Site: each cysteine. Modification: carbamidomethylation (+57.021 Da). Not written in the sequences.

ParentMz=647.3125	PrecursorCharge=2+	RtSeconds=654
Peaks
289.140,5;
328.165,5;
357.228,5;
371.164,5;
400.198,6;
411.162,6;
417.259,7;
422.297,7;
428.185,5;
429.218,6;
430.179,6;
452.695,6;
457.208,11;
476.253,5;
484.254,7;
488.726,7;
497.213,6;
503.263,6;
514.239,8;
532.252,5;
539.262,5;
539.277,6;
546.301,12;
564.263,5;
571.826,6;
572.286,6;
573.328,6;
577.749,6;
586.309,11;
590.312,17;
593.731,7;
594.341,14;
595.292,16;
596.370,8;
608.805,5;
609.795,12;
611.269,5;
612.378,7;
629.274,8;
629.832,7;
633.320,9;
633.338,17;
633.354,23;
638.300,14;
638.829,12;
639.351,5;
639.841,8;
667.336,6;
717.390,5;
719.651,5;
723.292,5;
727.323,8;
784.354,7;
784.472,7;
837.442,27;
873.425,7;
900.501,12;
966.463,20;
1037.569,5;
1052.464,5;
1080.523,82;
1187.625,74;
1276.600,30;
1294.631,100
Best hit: NVNEGFSGGERK
Chance of being right: 0.90
Modifications: none | Elemental formula: C53H84N18O20 | Matched intensity: 27% | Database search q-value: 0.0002 | Measured neutral mass: 1292.610 Da
Explained peaks: 1080.523 [y10]; 837.442 [y8]; 966.463 [y9]; 633.338 [y6]; 638.300 [prec-H2O(2+)]; 546.301 [y5]; 457.208 [b4]; 514.239 [b5]; 400.198 [int GGER]; 497.213 [b5-NH3]; 532.252 [y10-NH3(2+)]; 328.165 [b3]

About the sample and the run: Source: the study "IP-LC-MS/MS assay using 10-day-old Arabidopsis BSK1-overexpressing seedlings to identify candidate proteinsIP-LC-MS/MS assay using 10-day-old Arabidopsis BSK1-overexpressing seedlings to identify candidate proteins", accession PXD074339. The sample was obtained from Arabidopsis thaliana. Conditions of this sample: material: seedlings; time: 10 days; extract: anti-GFP immunoprecipitation. The peptides come from proteins digested with trypsin. Fragmentation was carried out by CID, with timsTOF Pro as the instrument.